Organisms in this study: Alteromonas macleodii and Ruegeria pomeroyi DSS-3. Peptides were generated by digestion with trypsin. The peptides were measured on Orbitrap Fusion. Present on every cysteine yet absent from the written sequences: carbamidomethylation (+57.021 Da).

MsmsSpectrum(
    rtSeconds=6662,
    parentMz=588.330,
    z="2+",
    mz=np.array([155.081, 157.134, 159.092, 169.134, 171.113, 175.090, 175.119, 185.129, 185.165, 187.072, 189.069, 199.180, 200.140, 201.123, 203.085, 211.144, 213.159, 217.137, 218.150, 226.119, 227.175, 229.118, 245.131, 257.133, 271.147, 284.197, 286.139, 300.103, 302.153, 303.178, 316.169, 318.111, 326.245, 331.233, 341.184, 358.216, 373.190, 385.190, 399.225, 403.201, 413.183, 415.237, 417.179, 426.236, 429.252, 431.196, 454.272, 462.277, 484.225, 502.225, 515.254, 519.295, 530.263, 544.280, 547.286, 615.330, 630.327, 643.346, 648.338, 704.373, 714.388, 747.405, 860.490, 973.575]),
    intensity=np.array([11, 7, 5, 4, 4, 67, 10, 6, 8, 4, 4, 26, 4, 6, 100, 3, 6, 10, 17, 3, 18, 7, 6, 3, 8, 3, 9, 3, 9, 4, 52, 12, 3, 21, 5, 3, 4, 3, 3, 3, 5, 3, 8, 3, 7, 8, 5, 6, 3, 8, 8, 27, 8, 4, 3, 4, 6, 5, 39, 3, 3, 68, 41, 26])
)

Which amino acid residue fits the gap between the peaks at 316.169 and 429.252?
Gap 113.083: leucine or isoleucine (L/I), residue mass 113.084.

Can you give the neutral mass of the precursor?
Using (m/z − 1.00728) × 2, the mass is 1174.645 Da.

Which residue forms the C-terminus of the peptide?
That is lysine (K).

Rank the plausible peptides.
1. AMLLVEGMLAK	99%

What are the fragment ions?
218.150: y2
331.233: y3
462.277: y4
519.295: y5
648.338: y6
747.405: y7
860.490: y8
973.575: y9
203.085: b2
316.169: b3
429.252: b4
714.388: b7
200.140: y2-H2O
201.123: y2-NH3
630.327: y6-H2O
175.090: a2
157.134: internal LA-CO
185.129: internal LA
185.165: internal LV-CO
187.072: internal EG
189.069: internal GM
199.180: internal LL-CO
213.159: internal LV
217.137: internal ML-CO
227.175: internal LL
229.118: internal VE
245.131: internal ML
286.139: internal VEG
300.103: internal EGM-H2O
302.153: internal GML
318.111: internal EGM
326.245: internal LLV
358.216: internal MLL
373.190: internal GMLA
399.225: internal LVEG
417.179: internal VEGM
431.196: internal EGML

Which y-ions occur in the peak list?
y2, y3, y4, y5, y6, y7, y8 and y9.